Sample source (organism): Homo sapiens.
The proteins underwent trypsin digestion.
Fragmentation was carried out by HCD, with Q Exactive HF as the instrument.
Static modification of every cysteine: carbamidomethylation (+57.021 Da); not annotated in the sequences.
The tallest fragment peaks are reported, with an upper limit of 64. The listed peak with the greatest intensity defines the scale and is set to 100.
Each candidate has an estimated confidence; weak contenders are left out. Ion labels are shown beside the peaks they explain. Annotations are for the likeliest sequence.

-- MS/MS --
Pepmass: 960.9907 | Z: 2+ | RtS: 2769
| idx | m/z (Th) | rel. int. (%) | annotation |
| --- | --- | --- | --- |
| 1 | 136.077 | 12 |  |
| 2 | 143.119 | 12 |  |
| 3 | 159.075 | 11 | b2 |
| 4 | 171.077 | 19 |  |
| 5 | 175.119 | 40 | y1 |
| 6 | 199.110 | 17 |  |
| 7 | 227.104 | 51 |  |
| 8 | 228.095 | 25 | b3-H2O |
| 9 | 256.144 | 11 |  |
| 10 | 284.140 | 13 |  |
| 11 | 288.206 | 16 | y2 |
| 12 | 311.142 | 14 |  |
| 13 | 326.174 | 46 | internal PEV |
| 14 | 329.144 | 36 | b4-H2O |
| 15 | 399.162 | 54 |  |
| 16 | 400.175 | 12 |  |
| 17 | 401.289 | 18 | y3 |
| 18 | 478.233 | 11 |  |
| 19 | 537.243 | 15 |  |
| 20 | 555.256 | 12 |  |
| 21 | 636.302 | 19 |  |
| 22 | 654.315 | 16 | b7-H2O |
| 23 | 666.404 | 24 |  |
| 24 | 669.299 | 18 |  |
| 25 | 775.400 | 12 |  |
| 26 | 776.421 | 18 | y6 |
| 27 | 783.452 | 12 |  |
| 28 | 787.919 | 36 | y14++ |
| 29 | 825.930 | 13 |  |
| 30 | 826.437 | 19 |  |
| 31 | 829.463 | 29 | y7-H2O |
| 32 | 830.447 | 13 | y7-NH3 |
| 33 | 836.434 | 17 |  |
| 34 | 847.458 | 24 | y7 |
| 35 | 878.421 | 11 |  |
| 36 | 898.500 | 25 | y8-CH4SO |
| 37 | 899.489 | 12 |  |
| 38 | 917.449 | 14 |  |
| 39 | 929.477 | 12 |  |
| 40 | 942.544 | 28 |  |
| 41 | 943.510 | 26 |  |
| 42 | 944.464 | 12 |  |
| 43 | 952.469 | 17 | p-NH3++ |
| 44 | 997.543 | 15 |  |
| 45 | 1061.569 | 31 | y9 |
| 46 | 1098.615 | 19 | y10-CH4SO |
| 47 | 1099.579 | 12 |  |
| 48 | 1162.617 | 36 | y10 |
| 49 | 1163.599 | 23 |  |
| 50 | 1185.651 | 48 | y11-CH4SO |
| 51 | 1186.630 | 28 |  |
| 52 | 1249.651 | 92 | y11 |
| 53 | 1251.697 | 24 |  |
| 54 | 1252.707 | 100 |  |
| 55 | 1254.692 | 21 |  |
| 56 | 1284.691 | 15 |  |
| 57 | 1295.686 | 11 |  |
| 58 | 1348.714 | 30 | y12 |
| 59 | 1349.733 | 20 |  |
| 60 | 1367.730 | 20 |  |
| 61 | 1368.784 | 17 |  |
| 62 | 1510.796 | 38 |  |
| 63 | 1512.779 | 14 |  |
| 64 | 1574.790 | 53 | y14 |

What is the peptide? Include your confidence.
1. TGSTPEVSTVDAM[Oxidation]LDLIR | 0.99

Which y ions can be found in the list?
y1, y2, y3, y6, y7, y9, y10, y11, y12 and y14.

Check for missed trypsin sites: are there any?
There are none.

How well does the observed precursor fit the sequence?
m/z (calc) = 960.9828; error = +8.2 ppm.

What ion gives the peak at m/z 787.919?
m/z 787.919 corresponds to y14++, i.e. the last 14 residues (PEVSTVDAMLDLIR), charge 2+.